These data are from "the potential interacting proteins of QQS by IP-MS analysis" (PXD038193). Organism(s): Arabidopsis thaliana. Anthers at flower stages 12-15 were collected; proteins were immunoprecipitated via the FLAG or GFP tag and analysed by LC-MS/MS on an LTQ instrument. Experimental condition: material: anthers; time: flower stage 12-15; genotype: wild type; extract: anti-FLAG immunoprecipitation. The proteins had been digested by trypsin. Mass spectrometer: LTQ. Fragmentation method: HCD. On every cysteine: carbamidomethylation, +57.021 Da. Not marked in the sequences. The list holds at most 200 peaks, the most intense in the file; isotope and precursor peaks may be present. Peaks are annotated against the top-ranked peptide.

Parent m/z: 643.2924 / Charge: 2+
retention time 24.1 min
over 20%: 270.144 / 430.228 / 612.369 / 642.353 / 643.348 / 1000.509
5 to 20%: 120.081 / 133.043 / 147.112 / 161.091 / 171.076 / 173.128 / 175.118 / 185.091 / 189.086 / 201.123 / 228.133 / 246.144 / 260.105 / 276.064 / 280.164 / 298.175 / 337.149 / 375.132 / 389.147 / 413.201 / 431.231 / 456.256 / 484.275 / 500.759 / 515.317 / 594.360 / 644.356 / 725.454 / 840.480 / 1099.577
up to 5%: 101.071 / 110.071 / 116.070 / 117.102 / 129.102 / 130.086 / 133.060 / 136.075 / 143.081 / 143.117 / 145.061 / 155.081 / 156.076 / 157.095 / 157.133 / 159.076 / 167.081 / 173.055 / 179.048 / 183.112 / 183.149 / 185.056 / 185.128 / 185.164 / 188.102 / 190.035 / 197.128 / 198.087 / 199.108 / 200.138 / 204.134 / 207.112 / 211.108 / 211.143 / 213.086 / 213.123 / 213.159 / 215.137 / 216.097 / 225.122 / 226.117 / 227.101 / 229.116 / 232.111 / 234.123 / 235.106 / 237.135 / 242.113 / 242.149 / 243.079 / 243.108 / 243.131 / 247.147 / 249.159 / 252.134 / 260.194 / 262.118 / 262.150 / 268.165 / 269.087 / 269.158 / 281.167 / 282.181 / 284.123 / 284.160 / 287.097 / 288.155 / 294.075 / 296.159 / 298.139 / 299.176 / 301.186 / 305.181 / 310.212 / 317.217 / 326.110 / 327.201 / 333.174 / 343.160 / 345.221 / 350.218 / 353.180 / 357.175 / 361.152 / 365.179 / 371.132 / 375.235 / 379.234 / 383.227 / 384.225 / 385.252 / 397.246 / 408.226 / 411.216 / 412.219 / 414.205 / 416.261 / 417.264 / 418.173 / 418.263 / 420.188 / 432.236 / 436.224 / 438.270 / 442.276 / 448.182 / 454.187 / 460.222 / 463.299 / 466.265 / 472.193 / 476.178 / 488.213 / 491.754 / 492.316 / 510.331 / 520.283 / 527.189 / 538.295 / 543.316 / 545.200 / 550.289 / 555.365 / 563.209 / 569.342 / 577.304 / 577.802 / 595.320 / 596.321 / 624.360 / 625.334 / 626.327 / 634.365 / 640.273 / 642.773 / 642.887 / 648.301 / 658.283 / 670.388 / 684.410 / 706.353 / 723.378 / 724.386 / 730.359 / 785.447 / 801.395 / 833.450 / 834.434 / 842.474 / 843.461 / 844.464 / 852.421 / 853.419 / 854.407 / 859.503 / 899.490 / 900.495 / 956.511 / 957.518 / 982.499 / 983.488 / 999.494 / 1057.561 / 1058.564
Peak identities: 175.118 (y1); 262.150 (y2); 375.235 (y3); 538.295 (y4); 595.320 (y5); 723.378 (y6); 852.421 (y7); 999.494 (y8); 173.055 (b2); 287.097 (b3); 563.209 (b5); 520.283 (y4-H2O); 577.304 (y5-H2O); 706.353 (y6-NH3); 269.087 (b3-H2O); 545.200 (b5-H2O); 145.061 (a2); 101.071 (Q immonium); 120.081 (F immonium); 136.075 (Y immonium); 596.321 (y5 isotope); 724.386 (y6 isotope); 853.419 (y7 isotope)
Rank 1: DGNFEQGYLSR
Conf.: 90%
Next best: none
Monoisotopic mass: 1284.5735 Da; Mass error: -2.5 ppm; Matched intensity: 7%; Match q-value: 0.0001